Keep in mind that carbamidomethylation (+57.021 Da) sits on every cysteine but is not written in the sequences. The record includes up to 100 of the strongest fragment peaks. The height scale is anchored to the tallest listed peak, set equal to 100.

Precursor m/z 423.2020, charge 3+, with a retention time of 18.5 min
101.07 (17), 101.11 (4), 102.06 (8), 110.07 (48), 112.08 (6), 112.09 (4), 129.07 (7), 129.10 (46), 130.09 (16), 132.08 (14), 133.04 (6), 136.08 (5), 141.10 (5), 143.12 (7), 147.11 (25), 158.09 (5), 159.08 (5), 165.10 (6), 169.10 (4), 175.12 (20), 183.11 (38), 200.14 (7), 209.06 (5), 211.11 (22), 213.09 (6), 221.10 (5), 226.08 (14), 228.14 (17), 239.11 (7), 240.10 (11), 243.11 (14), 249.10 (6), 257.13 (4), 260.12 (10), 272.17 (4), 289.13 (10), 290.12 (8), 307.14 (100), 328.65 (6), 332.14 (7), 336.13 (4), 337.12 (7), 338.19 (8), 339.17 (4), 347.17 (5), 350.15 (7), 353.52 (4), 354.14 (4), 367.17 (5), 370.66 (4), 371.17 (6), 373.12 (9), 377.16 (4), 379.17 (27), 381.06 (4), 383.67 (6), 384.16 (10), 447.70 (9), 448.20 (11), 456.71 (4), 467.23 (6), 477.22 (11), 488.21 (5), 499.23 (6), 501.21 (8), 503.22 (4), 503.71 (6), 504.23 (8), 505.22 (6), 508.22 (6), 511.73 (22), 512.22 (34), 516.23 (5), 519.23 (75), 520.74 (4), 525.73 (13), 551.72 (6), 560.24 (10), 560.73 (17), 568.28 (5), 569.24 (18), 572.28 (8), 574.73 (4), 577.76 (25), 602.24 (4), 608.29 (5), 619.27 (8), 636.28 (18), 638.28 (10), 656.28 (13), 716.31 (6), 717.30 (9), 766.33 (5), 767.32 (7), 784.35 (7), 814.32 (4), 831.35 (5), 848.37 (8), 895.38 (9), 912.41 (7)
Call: LNQQQHPDCK (confidence 99%)
Mods: only the fixed ones; Chemical formula: C51H82N18O18S; Error: +5.2 ppm; Share of listed intensity explained: 61%; Cleavages seen: 8 of 9; Species: Homo sapiens
Assigned peaks: 101.07 (immonium Q), 101.11 (immonium K), 110.07 (immonium H), 129.10 (y1-H2O), 130.09 (y1-NH3), 133.04 (immonium C(cam)), 147.11 (y1), 200.14 (a2), 211.11 (b2-NH3), 213.09 (int(PD)), 228.14 (b2), 243.11 (int(NQ)), 257.13 (int(QQ)), 260.12 (y4++), 289.13 (y2-H2O), 290.12 (y2-NH3), 307.14 (y2), 328.65 (y5++), 338.19 (b3-H2O), 339.17 (b3-NH3), 350.15 (int(HPD)), 371.17 (int(NQQ)), 373.12 (int(PDC)), 383.67 (y6-H2O++), 384.16 (y6-NH3++), 447.70 (y7-H2O++), 448.20 (y7-NH3++), 456.71 (y7++), 467.23 (b4-NH3), 499.23 (int(NQQQ)), 501.21 (y4-H2O), 511.73 (y8-H2O++), 512.22 (y8-NH3++), 519.23 (y4), 520.74 (y8++), 569.24 (y9-NH3++), 577.76 (y9++), 638.28 (y5-H2O), 656.28 (y5), 766.33 (y6-H2O), 767.32 (y6-NH3), 784.35 (y6), 895.38 (y7-NH3), 912.41 (y7)

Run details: Derived from Homo sapiens. Recorded for this sample: material: colorectal tissue, microdissected cells (FFPE); clinical group: adenoma. The protease used was trypsin. Fragmentation was carried out by HCD.